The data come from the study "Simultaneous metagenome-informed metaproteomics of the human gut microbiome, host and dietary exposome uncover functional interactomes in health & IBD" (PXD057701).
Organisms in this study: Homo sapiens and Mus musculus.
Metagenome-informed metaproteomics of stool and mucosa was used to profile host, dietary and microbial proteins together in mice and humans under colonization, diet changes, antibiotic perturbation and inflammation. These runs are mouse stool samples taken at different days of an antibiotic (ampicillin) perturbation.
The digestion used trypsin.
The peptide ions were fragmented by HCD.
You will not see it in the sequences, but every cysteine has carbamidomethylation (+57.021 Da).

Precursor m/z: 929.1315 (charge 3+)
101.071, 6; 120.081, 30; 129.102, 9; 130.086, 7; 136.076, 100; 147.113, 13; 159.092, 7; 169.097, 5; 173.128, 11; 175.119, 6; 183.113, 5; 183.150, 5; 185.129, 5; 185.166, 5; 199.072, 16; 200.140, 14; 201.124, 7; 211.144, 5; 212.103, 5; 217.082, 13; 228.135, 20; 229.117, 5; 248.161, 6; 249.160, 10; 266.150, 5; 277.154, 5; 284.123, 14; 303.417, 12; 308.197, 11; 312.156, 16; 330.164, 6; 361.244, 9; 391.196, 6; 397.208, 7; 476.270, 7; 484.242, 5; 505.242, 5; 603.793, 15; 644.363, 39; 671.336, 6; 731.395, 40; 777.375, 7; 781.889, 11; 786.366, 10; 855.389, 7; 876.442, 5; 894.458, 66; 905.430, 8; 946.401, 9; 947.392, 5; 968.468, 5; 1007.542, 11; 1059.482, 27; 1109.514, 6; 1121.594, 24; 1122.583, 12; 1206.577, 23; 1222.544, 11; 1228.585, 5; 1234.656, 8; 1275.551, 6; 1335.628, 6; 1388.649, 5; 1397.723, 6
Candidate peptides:
#1 ESIPPLFSEDCLYLNIYSPADLTK (secure)
Modifications: only the fixed ones | Calculated mass: 2784.3568 Da | Precursor mass error: +5.7 ppm | Bonds covered: 14 of 23 | From protein: Carboxylic ester hydrolase (Ces1b, D3Z5G7) | Protein positions: 106-129 | Species: Mus musculus
Ion assignments:
101.071, 6 (unassigned); 120.081, 30 (imm F); 129.102, 9 (y1-H2O); 130.086, 7 (y1-NH3); 136.076, 100 (imm Y); 147.113, 13 (y1); 159.092, 7 (unassigned); 169.097, 5 (int. PA); 173.128, 11 (int. SI-CO); 175.119, 6 (unassigned); 183.113, 5 (int. SI-H2O); 183.150, 5 (int. IP-CO); 185.129, 5 (unassigned); 185.166, 5 (unassigned); 199.072, 16 (b2-H2O); 200.140, 14 (int. LN-CO); 201.124, 7 (int. SI); 211.144, 5 (int. IP); 212.103, 5 (unassigned); 217.082, 13 (b2); 228.135, 20 (int. LN); 229.117, 5 (int. DL); 248.161, 6 (y2); 249.160, 10 (int. LY-CO); 266.150, 5 (unassigned); 277.154, 5 (int. LY); 284.123, 14 (int. PAD); 303.417, 12 (unassigned); 308.197, 11 (int. IPP); 312.156, 16 (b3-H2O); 330.164, 6 (b3); 361.244, 9 (y3); 391.196, 6 (int. YLN); 397.208, 7 (int. PADL); 476.270, 7 (y4); 484.242, 5 (unassigned); 505.242, 5 (unassigned); 603.793, 15 (unassigned); 644.363, 39 (y6); 671.336, 6 (int. PPLFSE); 731.395, 40 (y7); 777.375, 7 (unassigned); 781.889, 11 (unassigned); 786.366, 10 (unassigned); 855.389, 7 (unassigned); 876.442, 5 (y8-H2O); 894.458, 66 (y8); 905.430, 8 (unassigned); 946.401, 9 (unassigned); 947.392, 5 (unassigned); 968.468, 5 (unassigned); 1007.542, 11 (y9); 1059.482, 27 (unassigned); 1109.514, 6 (unassigned); 1121.594, 24 (y10); 1122.583, 12 (unassigned); 1206.577, 23 (unassigned); 1222.544, 11 (unassigned); 1228.585, 5 (y21(2+)); 1234.656, 8 (y11); 1275.551, 6 (b11); 1335.628, 6 (unassigned); 1388.649, 5 (b12); 1397.723, 6 (y12)